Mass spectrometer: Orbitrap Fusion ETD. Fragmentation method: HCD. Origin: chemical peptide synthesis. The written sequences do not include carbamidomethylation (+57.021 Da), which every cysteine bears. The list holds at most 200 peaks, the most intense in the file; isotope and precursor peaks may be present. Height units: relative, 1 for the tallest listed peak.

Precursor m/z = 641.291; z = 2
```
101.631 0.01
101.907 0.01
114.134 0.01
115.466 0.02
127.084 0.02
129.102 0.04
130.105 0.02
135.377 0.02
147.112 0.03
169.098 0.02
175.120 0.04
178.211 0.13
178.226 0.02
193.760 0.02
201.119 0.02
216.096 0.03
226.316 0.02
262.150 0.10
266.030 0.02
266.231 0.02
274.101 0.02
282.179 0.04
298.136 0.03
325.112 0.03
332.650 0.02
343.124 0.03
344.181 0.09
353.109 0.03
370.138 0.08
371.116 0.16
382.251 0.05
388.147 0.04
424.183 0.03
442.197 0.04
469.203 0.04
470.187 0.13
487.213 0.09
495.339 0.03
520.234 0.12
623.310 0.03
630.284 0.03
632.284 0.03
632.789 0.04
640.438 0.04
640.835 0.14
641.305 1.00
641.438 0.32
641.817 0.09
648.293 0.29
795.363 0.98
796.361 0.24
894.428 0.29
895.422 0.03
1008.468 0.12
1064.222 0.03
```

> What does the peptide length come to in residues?
Residue count: 11.

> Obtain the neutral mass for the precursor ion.
A neutral mass of 1280.567 Da follows from (m/z − 1.00728) × 2.

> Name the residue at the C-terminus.
That is arginine (R).

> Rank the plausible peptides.
N[Deamidated]GTNVFQEESR - 98%

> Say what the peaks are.
y1: 175.120
TN internal: 216.096
y2: 262.150
b3: 274.101
b4-18: 370.138
b4-17: 371.116
b4: 388.147
b5-18: 469.203
b5-17: 470.187
b5: 487.213
y4: 520.234
y5-18: 630.284
precursor-18^2+: 632.284
precursor-18^2+ isotope: 632.789
y5: 648.293
y6: 795.363
y6 isotope: 796.361
y7: 894.428
y8: 1008.468

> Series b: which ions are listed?
b3, b4 and b5.

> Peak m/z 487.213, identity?
The peak at m/z 487.213 is the ion b5, which here means the first 5 residues (NGTNV), charge 1+.